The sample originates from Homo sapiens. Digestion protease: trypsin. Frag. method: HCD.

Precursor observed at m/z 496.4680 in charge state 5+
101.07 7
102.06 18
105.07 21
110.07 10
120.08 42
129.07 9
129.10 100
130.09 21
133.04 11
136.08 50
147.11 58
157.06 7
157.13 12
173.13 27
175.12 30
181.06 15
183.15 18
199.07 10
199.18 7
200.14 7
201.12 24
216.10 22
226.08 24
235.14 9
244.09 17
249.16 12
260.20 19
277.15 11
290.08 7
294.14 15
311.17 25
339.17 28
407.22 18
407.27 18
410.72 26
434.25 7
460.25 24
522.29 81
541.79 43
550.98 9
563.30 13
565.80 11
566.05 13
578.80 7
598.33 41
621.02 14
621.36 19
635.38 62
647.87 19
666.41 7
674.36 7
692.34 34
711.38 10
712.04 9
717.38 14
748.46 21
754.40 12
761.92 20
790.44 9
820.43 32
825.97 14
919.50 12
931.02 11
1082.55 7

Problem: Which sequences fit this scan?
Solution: LSQEC[Carbamidomethyl]PIKEVVLYVKEEMKR - 99%

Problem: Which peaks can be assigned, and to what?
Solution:
mz,ion
175.12,y1
434.25,y3
563.30,y4
692.34,y5
820.43,y6
410.72,y6^2+
919.50,y7
460.25,y7^2+
1082.55,y8
541.79,y8^2+
598.33,y9^2+
647.87,y10^2+
761.92,y12^2+
825.97,y13^2+
550.98,y13^3+
931.02,y15^2+
621.02,y15^3+
674.36,y16^3+
717.38,y17^3+
201.12,b2
311.17,b3-H2O
173.13,a2
101.07,immonium Q
102.06,immonium E
133.04,immonium C(cam)
136.08,immonium Y
621.36,y15^3+ 13C

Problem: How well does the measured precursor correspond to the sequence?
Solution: Theory gives m/z 496.4677; the error is then +0.6 ppm.

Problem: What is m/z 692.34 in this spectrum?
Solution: m/z 692.34 is identified as y5, representing the last 5 residues (EEMKR), charge 1+.

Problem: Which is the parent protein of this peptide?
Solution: eIF5-mimic protein 1 (BZW2, Q9Y6E2), residues 266 to 285.

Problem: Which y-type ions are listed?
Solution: y1, y3, y4, y5, y6, y7, y8, y9, y10, y12, y13, y15, y16 and y17.